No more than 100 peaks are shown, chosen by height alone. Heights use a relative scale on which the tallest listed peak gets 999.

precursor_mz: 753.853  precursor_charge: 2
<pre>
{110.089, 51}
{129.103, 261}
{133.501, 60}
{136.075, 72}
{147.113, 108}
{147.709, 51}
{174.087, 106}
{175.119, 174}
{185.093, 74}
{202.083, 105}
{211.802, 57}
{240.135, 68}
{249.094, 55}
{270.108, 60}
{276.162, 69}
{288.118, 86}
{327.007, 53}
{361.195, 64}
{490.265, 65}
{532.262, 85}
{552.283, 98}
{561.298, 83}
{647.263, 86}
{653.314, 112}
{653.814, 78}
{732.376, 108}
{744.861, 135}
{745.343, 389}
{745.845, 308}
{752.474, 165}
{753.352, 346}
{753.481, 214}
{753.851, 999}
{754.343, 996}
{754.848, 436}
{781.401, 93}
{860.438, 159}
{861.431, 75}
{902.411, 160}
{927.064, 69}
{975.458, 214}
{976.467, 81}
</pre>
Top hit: NSSDKDQSLGNWR
ID confidence: 0.99
Alternatives: none
Chemical formula: C61H95N21O24 | Monoisotopic mass: 1505.6859 Da | Taxon: Mus musculus | Measured neutral mass: 1505.691 Da | Stretches of unproven order: N1-S2, S3-D4, S8-L9, G10-N11
Peak identities: 753.851 is prec++ | 745.343 is prec-NH3++ | 745.845 is prec-NH3++ isotope | 975.458 is y8 | 175.119 is y1 | 860.438 is y7 | 653.314 is y11++ | 732.376 is y6 | 174.087 is a2 | 202.083 is b2 | 552.283 is y9++ | 647.263 is b6 | 532.262 is y4 | 976.467 is y8 isotope | 653.814 is y11++ isotope | 361.195 is y2

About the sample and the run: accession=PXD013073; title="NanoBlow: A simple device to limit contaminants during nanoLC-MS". Source species: Mus musculus. Sample conditions: material: brain tryptic digest; dose: 100 ng peptide injected. Protease used: trypsin. Instrument = Q Exactive; fragmentation = HCD.